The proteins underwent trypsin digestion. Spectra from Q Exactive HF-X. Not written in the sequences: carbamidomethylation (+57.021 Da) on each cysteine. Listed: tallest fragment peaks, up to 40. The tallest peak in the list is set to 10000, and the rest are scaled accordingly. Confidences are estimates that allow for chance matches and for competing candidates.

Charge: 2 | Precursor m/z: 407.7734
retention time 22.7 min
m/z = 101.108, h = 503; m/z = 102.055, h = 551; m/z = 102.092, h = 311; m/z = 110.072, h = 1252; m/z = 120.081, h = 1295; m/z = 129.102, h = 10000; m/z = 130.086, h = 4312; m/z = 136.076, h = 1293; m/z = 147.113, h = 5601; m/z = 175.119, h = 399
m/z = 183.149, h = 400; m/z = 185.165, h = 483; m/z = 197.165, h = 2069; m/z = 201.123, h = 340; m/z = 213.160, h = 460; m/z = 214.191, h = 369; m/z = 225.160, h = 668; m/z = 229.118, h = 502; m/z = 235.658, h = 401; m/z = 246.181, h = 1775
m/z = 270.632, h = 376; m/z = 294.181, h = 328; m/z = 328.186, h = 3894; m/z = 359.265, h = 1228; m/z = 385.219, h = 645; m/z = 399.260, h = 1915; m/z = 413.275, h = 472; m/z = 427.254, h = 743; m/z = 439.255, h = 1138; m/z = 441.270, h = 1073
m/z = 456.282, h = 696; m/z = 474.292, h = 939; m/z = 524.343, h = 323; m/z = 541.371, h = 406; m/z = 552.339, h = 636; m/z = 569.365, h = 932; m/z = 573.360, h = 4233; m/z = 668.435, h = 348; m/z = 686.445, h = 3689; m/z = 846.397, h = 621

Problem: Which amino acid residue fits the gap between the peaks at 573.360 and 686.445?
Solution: They sit 113.085 apart, and that matches leucine or isoleucine (L/I) (residue mass 113.084).

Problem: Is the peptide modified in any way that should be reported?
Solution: Negative.

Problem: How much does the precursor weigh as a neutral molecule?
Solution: 813.532 Da, the result of (m/z minus 1.00728) times 2.

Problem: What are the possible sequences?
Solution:
  KIVDLVK | 99%

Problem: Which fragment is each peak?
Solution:
101.108,a1
129.102,y1-H2O
130.086,y1-NH3
147.113,y1
185.165,IV-CO internal
201.123,DL-CO internal
213.160,IV internal
214.191,a2
225.160,b2-NH3
229.118,DL internal
246.181,y2
328.186,IVD internal
359.265,y3
399.260,p-NH3++
427.254,VDLV internal
439.255,b4-NH3
441.270,IVDL internal
456.282,b4
474.292,y4
541.371,a5
552.339,b5-NH3
569.365,b5
573.360,y5
668.435,b6
686.445,y6

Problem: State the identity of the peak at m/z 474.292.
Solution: For m/z 474.292, the assignment is y4: the last 4 residues (DLVK), charge 1+.

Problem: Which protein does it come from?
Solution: Alpha-1-antitrypsin (SERPINA1, P01009, Homo sapiens), residues 192 to 198.